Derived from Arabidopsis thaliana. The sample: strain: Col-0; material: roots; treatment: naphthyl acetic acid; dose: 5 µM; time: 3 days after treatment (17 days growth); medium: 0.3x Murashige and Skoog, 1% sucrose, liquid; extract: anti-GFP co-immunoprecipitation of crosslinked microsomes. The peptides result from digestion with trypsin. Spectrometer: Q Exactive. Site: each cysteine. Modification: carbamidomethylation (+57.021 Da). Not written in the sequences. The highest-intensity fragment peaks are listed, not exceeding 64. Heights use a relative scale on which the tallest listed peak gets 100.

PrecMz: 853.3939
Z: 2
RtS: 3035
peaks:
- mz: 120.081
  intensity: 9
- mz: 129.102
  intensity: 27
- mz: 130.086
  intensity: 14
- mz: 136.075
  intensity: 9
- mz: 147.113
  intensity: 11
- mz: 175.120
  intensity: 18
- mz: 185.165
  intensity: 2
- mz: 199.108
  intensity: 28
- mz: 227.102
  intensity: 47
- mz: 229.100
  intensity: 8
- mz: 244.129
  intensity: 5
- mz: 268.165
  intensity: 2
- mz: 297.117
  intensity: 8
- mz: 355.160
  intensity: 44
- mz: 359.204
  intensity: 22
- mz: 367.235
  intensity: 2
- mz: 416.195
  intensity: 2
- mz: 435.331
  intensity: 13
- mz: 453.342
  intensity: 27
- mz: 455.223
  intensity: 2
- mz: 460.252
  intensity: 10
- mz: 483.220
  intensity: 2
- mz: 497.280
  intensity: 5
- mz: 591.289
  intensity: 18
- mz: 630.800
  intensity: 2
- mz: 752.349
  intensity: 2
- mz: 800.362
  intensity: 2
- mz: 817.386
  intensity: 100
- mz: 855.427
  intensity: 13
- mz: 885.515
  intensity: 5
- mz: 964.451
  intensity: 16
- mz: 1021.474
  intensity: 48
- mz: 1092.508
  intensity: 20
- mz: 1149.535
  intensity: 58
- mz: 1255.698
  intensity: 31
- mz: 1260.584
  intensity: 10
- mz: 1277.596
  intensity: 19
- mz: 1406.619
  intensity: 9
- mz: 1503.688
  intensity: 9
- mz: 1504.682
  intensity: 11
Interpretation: TTPEQGAGFPEMTPSR - 0.99
Chemical formula: C72H112N20O26S; Precursor mass error: -2.6 ppm; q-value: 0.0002
Peak assignments: imm. F at 120.081; y1+ at 175.120; internal-TP at 199.108; internal-PE at 227.102; internal-PEQ at 355.160; y3+ at 359.204; y4+ at 460.252; internal-PEQGA at 483.220; y5+ at 591.289; y14++ at 752.349; y7-NH3+ at 800.362; y7+ at 817.386; y8+ at 964.451; y9+ at 1021.474; y10+ at 1092.508; y11+ at 1149.535; y12+ at 1277.596; y13+ at 1406.619; y14+ at 1503.688; y14+ iso1 at 1504.682